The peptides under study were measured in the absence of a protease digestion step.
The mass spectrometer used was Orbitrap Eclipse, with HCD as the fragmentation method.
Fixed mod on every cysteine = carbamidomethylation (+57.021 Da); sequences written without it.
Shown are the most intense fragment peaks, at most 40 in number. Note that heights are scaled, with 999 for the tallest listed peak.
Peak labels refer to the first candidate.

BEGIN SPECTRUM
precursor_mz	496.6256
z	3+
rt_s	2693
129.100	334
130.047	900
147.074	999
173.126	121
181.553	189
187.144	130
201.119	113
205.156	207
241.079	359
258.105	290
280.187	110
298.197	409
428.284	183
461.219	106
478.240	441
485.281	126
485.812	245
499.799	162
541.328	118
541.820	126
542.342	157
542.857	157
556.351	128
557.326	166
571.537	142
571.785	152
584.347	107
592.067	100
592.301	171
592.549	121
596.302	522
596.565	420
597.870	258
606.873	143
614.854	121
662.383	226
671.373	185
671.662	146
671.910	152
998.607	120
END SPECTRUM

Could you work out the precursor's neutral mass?
1486.855 Da. Working: subtract the proton mass 1.00728 from the m/z, then multiply by 3.

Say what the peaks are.
147.074,y1+
428.284,b4+
557.326,b5+
998.607,b9+
556.351,b10++
606.873,b11++
130.047,y1-NH3+
258.105,y2-H2O+
671.373,y12-H2O++
597.870,b11-H2O++
662.383,b12-H2O++

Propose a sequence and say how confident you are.
  KSIVEKSILLTEQ: very high, 99%

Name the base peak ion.
Ion: y1+. m/z: 147.074. Corresponds to the last residue (Q), charge 1+.

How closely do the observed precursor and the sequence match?
The calculated m/z equals 496.6275; accordingly, the error equals -3.8 ppm.

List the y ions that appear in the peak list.
y1.

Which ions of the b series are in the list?
b4, b5, b9, b10 and b11.